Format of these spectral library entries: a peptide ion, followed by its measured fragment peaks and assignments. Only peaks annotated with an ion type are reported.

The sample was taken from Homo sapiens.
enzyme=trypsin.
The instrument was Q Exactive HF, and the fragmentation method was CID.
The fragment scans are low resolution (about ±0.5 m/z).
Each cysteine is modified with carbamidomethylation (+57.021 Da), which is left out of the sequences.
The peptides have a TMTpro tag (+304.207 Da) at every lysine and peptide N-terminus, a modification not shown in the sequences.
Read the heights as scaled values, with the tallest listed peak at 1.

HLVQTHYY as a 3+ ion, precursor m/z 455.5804
- 136.03 (0.17) imm(Y),
- 221.70 (0.13) b1 2+,
- 278.24 (0.43) b2 2+,
- 345.17 (0.45) y2,
- 391.69 (0.14) b4 2+,
- 395.34 (0.41) b7 3+,
- 442.20 (0.71) b1 or b5 2+,
- 501.85 (0.33) b6-H2O 2+,
- 510.91 (1.00) b6 2+,
- 555.38 (0.23) b2,
- 583.25 (0.11) y4,
- 592.48 (0.16) b7 2+,
- 711.25 (0.42) y5,
- 712.27 (0.10) y5 13C,
- 782.53 (0.09) b4,
- 810.34 (0.21) y6
Certainty: firm, 99%